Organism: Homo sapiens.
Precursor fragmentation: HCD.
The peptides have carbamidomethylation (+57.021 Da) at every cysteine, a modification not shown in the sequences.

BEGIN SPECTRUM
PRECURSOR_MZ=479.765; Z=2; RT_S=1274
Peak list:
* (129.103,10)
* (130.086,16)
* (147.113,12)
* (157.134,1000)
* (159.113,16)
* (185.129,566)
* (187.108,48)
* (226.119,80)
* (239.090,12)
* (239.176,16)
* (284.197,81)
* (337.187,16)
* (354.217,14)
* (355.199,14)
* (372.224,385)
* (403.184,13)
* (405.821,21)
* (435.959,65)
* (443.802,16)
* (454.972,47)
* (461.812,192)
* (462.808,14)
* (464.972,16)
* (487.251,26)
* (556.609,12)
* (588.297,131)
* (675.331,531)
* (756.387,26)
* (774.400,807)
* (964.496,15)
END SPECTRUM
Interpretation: AIVSTDPQK
Estimated probability: 99%
Alternatives: -
Elemental formula: C41H71N11O15
Calculated monoisotopic mass: 957.5131 Da
Share of listed intensity explained: 90%
Species: Homo sapiens
Peaks accounted for: 129.103: y1-H2O | 130.086: y1-NH3 | 147.113: y1 | 157.134: a2 | 159.113: internal-VS-CO | 185.129: b2 | 187.108: internal-VS | 226.119: internal-PQ | 284.197: b3 | 354.217: y3-H2O | 355.199: y3-NH3 | 372.224: y3 | 403.184: internal-VSTD | 487.251: y4 | 588.297: y5 | 675.331: y6 | 756.387: y7-H2O | 774.400: y7